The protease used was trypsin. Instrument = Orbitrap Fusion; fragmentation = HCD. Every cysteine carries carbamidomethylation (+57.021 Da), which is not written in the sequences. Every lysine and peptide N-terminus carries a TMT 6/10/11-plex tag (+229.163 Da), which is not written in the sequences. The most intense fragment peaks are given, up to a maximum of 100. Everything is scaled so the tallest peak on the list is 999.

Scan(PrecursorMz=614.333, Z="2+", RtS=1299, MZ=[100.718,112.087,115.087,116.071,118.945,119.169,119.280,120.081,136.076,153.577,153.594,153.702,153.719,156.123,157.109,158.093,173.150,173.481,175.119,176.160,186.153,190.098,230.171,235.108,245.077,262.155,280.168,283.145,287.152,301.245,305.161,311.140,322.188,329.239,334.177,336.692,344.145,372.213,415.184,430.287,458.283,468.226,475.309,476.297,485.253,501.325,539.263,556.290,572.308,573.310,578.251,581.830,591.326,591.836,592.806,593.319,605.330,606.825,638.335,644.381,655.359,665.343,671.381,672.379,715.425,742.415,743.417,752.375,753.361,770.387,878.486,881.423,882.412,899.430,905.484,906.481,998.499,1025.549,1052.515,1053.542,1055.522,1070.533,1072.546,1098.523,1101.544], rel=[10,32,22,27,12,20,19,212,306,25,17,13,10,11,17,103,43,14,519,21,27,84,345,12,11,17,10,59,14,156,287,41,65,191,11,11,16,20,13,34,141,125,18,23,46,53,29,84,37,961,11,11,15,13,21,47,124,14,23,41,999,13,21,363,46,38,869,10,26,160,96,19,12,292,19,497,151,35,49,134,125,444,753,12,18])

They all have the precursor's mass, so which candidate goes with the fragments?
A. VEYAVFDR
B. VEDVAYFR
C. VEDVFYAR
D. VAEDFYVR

Option B: VEDVAYFR.

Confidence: 99%
Peak identities: 175.12 (y1) | 322.19 (y2) | 485.25 (y3) | 556.29 (y4) | 655.36 (y5) | 770.39 (y6) | 899.43 (y7) | 329.24 (b1) | 458.28 (b2) | 573.31 (b3) | 672.38 (b4) | 743.42 (b5) | 906.48 (b6) | 1053.54 (b7) | 157.11 (y1-H2O) | 158.09 (y1-NH3) | 305.16 (y2-NH3) | 468.23 (y3-NH3) | 539.26 (y4-NH3) | 638.34 (y5-NH3) | 752.38 (y6-H2O) | 753.36 (y6-NH3) | 881.42 (y7-H2O) | 301.25 (a1) | 430.29 (a2) | 644.38 (a4) | 715.43 (a5) | 878.49 (a6) | 1025.55 (a7) | 605.33 (prec-H2O(2+)) | 235.11 (internal AY) | 245.08 (internal ED) | 283.15 (internal YF-CO) | 311.14 (internal YF) | 334.18 (internal VAY) | 344.15 (internal EDV) | 415.18 (internal EDVA) | 112.09 (imm(R-NH3)) | 120.08 (imm(F)) | 136.08 (imm(Y)) | 230.17 (cleaved tag)